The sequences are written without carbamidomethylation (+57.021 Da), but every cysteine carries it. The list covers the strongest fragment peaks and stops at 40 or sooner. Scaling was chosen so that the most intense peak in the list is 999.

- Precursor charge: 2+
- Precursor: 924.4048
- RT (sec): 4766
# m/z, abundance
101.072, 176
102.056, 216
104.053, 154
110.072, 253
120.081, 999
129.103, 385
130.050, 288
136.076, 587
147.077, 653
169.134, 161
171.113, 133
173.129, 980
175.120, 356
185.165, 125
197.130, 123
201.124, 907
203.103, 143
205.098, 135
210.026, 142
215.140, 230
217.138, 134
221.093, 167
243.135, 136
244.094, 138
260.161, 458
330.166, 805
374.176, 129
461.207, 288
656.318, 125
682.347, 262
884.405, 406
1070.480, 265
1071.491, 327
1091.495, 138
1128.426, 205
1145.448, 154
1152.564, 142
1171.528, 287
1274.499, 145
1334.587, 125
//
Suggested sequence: SLEMLENEDMHMQIQ
ID confidence: confident, 99%
Close rivals: -
Formula: C75H122N20O28S3
Theoretical neutral mass: 1846.7900 Da
Precursor mass error: +2.8 ppm
Intensity explained: 48%
Protein: Uncharacterized protein (AXG93_2841s1000, A0A176WR28)
Position in protein: 647-661
Specificity: one end was not made by the enzyme
Fragment matches: 147.077: y1 +Q | 260.161: y2 +I | 656.318: y5 +HMQ | 201.124: b2 +SL | 330.166: b3 +E | 461.207: b4 +M | 130.050: y1-NH3 | 243.135: y2-NH3 | 173.129: a2 | 244.094: EN internal | 374.176: LEM internal | 101.072: imm. Q | 102.056: imm. E | 104.053: imm. M | 110.072: imm. H

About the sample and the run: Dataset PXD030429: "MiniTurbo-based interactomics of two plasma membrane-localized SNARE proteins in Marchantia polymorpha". Source species: Marchantia polymorpha. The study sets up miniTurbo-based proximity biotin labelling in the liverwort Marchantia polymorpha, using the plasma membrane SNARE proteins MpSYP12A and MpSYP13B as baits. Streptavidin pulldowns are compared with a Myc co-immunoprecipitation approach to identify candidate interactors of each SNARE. The peptides result from digestion with trypsin. Mass spectrometer: Q Exactive. Fragmentation method: HCD.